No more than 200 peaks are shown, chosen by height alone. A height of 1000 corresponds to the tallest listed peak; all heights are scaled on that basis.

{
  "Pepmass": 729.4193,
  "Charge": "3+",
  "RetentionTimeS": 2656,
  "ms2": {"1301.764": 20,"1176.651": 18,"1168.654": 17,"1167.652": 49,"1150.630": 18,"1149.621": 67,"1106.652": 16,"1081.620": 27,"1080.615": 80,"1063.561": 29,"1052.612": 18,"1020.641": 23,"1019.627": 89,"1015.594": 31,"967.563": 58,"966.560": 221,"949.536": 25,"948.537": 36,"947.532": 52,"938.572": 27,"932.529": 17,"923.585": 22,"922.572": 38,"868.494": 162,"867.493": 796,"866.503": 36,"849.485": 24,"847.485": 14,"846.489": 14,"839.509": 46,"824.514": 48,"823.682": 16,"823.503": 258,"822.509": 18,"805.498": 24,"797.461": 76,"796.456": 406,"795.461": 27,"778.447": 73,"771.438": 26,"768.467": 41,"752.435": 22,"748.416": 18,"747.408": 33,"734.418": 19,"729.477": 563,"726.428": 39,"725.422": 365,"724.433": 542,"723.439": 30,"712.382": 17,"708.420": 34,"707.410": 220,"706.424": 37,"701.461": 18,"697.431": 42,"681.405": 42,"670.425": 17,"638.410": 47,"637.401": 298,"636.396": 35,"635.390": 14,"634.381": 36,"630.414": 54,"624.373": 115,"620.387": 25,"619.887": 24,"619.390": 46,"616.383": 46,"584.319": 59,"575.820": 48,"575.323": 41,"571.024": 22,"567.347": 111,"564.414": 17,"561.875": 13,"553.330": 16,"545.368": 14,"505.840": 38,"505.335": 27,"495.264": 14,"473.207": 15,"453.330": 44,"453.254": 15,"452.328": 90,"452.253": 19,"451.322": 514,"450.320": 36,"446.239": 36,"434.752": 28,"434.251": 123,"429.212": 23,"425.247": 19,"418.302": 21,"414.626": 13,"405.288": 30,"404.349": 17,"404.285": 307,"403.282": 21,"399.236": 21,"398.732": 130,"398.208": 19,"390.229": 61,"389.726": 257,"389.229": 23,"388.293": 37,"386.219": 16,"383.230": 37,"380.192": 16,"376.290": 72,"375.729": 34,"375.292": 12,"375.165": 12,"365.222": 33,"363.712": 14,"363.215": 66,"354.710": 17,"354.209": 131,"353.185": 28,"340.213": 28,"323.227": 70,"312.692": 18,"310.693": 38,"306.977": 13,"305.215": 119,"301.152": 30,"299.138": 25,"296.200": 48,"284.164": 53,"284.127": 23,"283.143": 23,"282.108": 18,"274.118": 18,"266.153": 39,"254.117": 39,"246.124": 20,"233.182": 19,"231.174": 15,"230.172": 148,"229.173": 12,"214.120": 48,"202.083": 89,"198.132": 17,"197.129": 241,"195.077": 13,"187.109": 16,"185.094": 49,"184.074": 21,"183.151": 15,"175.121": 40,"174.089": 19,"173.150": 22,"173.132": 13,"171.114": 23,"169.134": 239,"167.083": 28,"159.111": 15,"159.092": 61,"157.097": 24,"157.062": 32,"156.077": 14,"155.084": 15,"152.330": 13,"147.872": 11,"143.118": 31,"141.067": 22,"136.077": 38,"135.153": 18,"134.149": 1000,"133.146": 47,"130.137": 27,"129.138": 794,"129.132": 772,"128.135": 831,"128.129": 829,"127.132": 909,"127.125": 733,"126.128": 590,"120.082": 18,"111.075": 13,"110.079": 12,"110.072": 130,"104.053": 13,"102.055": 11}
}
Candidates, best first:
1. (+304.21)-VYGTAAVNSPVVSWK(+304.21) [0.90]
Modified residues: a TMTpro tag on the N-terminus and a TMTpro tag on K15; Precursor mass error: -1.4 ppm; Cleavages seen: 14 of 14; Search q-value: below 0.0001; Taxon: Mus musculus
Peak assignments:
  126.128 reporter
  127.125 reporter
  127.132 reporter
  128.129 reporter
  128.135 reporter
  129.132 reporter
  129.138 reporter
  130.137 reporter
  133.146 reporter
  134.149 reporter
  135.153 reporter
  136.077 imm. Y
  143.118 AV-CO internal
  157.097 SP-CO internal
  159.092 imm. W
  167.083 SP-H2O internal
  169.134 PV-CO internal
  171.114 AV internal
  174.089 NS-CO internal
  184.074 NS-H2O internal
  185.094 SP internal
  187.109 VS internal
  197.129 PV internal
  198.132 PV internal+i
  202.083 NS internal
  214.120 VN internal
  246.124 SW-CO internal
  266.153 SPV-H2O internal
  274.118 SW internal
  283.143 VNS-H2O internal
  284.164 SPV internal
  296.200 PVV internal
  299.138 NSP internal
  301.152 VNS internal
  305.215 cleaved tag
  310.693 y2-NH3^2
  354.209 y3-NH3^2
  354.710 y3-NH3^2+i
  376.290 a1
  383.230 SPVV internal
  398.208 VNSP internal
  404.285 b1
  405.288 b1+i
  451.322 y1
  452.328 y1+i
  453.330 y1+2i
  567.347 b2
  619.390 y2-H2O
  624.373 b3
  637.401 y2
  638.410 y2+i
  706.424 y3-H2O
  707.410 b4-H2O
  708.420 b4-H2O+i
  724.433 y3
  725.422 b4
  726.428 b4+i
  778.447 b5-H2O
  796.456 b5
  797.461 b5+i
  805.498 y4-H2O
  823.503 y4
  824.514 y4+i
  849.485 b6-H2O
  867.493 b6
  868.494 b6+i
  922.572 y5
  938.572 a7
  966.560 b7
  967.563 b7+i
  1019.627 y6
  1052.612 a8
  1080.615 b8
  1081.620 b8+i
  1106.652 y7
  1149.621 b9-H2O
  1150.630 b9-H2O+i
  1167.652 b9
  1168.654 b9+i
  1301.764 y9-H2O

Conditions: Species of origin: Mus musculus. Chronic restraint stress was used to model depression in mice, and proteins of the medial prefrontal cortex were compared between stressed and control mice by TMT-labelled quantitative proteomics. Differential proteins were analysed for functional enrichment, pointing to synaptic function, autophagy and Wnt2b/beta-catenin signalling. Sample conditions: material: medial prefrontal cortex. Protein cleavage by trypsin. Instrument of acquisition: Orbitrap Fusion Lumos.